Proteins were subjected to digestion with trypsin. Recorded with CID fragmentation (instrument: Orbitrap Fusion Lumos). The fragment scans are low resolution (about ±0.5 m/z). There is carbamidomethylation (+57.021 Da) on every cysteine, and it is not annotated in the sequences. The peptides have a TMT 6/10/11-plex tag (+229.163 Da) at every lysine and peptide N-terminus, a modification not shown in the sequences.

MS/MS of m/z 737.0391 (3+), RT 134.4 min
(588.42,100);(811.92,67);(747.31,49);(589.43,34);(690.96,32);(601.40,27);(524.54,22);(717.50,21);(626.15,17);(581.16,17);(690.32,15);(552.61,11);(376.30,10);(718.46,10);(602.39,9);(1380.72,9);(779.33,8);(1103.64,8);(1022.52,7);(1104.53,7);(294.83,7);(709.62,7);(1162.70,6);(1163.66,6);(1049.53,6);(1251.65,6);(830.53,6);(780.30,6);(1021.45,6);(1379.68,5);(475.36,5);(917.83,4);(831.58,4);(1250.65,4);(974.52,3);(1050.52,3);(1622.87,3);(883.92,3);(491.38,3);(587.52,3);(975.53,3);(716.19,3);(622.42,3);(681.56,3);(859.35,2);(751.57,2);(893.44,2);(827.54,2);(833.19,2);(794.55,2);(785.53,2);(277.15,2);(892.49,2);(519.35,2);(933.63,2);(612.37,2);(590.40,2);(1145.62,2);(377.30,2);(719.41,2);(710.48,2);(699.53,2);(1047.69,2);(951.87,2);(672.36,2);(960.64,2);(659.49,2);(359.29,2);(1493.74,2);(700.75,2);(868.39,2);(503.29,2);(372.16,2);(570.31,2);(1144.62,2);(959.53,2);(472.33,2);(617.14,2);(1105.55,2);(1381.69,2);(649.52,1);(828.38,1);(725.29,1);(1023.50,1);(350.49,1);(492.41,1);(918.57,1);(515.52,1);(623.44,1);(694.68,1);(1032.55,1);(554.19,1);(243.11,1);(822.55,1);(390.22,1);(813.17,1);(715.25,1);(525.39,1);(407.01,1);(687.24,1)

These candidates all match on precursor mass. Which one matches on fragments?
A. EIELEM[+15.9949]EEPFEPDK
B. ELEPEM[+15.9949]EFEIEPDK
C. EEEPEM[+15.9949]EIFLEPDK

The answer is ELEPEM[+15.9949]EFEIEPDK, option B. b and y ions with a match: 8 for A, 16 for B and 9 for C.

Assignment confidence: high
Annotated peaks: y3 2+ = 294.83; y1 = 376.30; y1 M+1 = 377.30; y2 = 491.38; y2 M+1 = 492.41; b7 2+ = 552.61; y3 = 588.42; y3 M+1 = 589.43; b3 = 601.40; b3 M+1 = 602.39; b8 2+ = 626.15; b9 2+ = 690.32; y4 = 717.50; y4 M+1 = 718.46; b10 2+ = 747.31; b5 = 827.54; b5 M+1 = 828.38; y5 = 830.53; b6 = 974.52; b7 = 1103.64; b8 = 1250.65; b9 = 1379.68